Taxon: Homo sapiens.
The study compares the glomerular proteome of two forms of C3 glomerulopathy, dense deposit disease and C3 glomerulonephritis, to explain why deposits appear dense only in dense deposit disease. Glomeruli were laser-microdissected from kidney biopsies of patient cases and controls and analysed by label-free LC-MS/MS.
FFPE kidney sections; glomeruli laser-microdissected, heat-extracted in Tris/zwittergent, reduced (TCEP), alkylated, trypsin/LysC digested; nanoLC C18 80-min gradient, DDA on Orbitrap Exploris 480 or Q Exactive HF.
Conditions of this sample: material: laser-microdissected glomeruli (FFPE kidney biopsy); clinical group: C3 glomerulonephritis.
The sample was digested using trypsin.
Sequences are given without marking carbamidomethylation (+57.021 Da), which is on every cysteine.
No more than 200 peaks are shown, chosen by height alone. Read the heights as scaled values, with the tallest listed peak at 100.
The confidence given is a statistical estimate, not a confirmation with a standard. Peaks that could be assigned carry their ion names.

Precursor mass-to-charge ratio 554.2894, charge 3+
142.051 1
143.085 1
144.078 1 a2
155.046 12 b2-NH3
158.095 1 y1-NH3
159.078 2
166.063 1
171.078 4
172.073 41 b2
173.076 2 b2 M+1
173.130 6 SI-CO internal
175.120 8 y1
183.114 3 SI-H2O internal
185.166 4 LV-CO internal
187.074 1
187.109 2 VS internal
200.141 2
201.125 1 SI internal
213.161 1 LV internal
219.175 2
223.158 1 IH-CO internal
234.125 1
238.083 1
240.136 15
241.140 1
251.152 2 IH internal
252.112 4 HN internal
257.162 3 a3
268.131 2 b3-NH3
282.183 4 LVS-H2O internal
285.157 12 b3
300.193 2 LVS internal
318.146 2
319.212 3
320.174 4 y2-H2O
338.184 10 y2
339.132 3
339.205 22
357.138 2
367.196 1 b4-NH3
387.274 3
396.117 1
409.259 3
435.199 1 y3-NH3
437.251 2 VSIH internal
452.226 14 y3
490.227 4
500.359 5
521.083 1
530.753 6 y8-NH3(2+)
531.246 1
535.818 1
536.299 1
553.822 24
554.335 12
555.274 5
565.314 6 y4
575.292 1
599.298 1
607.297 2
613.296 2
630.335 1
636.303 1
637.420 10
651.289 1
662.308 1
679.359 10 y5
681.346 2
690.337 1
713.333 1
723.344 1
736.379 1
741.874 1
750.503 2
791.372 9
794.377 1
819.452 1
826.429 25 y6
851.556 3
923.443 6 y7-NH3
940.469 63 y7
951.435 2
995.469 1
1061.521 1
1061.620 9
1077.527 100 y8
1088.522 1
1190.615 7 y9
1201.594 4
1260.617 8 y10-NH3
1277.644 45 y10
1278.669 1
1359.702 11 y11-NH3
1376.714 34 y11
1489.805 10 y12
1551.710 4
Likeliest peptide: GNLVSIHNFNINYR
Certainty: 0.99
PTMs: none
Precursor error: -1.1 ppm
Share of listed intensity explained: 72%
Backbone bonds with an ion: 12 of 13
Source protein: Bone marrow proteoglycan (PRG2, P13727)
Protein positions: 131-144
Observed mass: 1659.846 Da